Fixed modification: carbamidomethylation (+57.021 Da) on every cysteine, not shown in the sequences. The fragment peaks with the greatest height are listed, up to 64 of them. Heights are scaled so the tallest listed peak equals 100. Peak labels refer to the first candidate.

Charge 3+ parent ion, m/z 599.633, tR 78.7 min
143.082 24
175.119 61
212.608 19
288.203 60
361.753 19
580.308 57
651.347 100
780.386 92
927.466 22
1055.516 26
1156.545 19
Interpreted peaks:
y1: 175.119
y2: 288.203
y4: 580.308
y5: 651.347
y6: 780.386
y7: 927.466
y9: 1055.516
b2: 143.082
Ranking: {"AAVPSGASTGAFEAYELR": "99%"}
Modifications: none
Formula: C79H121N21O27
Monoisotopic mass: 1795.8741 Da
Backbone bonds with an ion: 8 of 17
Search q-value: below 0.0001
Neutral mass: 1795.877 Da

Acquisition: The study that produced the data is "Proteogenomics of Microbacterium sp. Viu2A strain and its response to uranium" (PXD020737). Species of origin: Microbacterium sp. Cleavage enzyme: trypsin. Spectra from Q Exactive HF.